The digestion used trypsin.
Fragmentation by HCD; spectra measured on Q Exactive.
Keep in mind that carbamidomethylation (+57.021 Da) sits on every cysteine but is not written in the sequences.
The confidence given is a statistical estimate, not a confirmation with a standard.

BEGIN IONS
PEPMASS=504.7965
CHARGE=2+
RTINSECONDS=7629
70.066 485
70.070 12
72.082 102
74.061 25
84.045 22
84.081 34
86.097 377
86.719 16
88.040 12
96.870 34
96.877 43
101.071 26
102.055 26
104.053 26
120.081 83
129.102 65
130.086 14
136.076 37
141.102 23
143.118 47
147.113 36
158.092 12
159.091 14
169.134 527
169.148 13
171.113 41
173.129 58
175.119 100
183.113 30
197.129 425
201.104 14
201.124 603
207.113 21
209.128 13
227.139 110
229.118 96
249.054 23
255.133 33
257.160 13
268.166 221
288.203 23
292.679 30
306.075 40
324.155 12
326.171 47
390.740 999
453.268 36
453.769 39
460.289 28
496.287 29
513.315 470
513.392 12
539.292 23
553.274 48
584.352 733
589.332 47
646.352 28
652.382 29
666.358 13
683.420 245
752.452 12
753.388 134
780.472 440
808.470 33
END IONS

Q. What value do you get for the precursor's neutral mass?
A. 1007.578 Da. Working: subtract the proton mass 1.00728 from the m/z, then multiply by 2.

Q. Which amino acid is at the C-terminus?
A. R, arginine.

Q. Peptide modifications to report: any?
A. Modifications to report: none.

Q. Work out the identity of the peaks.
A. 175.12 -> y(1)+ +R, 288.20 -> y(2)+ +L, 513.32 -> y(4)+ +PQ, 257.16 -> y(4)++, 584.35 -> y(5)+ +A, 292.68 -> y(5)++, 683.42 -> y(6)+ +V, 780.47 -> y(7)+ +P, 390.74 -> y(7)++, 229.12 -> b(2)+ +DL, 326.17 -> b(3)+ +P, 158.09 -> y(1)-NH3+, 88.04 -> a(1)+, 201.12 -> a(2)+, 496.29 -> parent-NH3++, 143.12 -> int. VA-CO, 169.13 -> int. PV-CO, 171.11 -> int. VA, 197.13 -> int. PV, 268.17 -> int. PVA, 70.07 -> imm. P, 72.08 -> imm. V, 84.05 -> imm. Q-NH3, 86.10 -> imm. L/I, 101.07 -> imm. Q

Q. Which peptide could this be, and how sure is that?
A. DLPVAPQLR [near certain]

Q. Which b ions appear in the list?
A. b2 and b3.

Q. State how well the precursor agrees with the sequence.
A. m/z calculated: 504.7955. Resulting error: +2.0 ppm.

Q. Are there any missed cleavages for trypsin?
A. Missed sites: 0.

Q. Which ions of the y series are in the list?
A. y1, y2, y4, y5, y6 and y7.